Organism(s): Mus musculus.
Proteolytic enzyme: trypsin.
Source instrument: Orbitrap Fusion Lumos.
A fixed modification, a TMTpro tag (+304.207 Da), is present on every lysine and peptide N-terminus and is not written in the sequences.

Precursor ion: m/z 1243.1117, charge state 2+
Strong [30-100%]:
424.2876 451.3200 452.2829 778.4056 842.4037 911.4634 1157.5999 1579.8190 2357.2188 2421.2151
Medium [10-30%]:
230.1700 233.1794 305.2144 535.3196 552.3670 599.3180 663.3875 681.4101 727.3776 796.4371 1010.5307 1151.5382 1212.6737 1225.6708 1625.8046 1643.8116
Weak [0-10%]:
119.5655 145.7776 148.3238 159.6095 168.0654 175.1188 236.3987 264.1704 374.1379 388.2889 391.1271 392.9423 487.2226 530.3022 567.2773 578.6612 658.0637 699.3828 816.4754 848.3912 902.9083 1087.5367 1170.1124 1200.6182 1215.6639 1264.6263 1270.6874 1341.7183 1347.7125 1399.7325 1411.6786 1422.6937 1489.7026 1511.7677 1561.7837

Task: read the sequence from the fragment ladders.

A precursor at m/z 1243.1117 with charge 2+ means a neutral mass of 2484.209 Da.

y ladder from the C-terminus, baseline water + proton = 19.018:
y1 451.3200: +432.3022 = K(+304.21)
y2 552.3670: +101.0470 = T
y3 681.4101: +129.0431 = E
y4 796.4371: +115.0270 = D
y5 911.4634: +115.0263 = D
y6 1010.5307: +99.0673 = V
y7 1157.5999: +147.0692 = F
y8 1270.6874: +113.0875 = L/I
y9 1399.7325: +129.0451 = E
y11 1643.8116: +244.0791 = a gap that could be D + E, or M(+15.99) + P
From the final y ion to the whole peptide (MH+): 841.40 = an open gap

We read the b series from the N-terminus, starting from a proton (1.007):
b1 452.2829: +451.2756 = F with the terminal +304.21
b2 599.3180: +147.0351 = M(+15.99)
b3 727.3776: +128.0596 = Q
b4 842.4037: +115.0261 = D

Partial sequence: FM(+15.99)QD[gap 244.0791]ELFVDDETK. Read L as L or I.

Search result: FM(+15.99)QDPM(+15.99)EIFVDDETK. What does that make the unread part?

244.0791 = PM(+15.99) (calculated 244.088)
The peptide's calculated mass is 2484.205 Da.

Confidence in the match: 99%
Matched peaks:
- whole tag, 305.2144
- internal PM(+15.99)E, 374.1379
- internal M(+15.99)QD, 391.1271
- a1, 424.2876
- y1, 451.3200
- b1, 452.2829
- internal PM(+15.99)EI, 487.2226
- b2-CH4SO, 535.3196
- y2, 552.3670
- b2, 599.3180
- y3, 681.4101
- a3, 699.3828
- b3, 727.3776
- b4-CH4SO, 778.4056
- y4, 796.4371
- b4, 842.4037
- y5, 911.4634
- y6, 1010.5307
- b7-CH4SO, 1151.5382
- y7, 1157.5999
- b8-CH4SO, 1264.6263
- y8, 1270.6874
- y9, 1399.7325
- y11-CH4SO, 1579.8190
- y11-H2O, 1625.8046
- y11, 1643.8116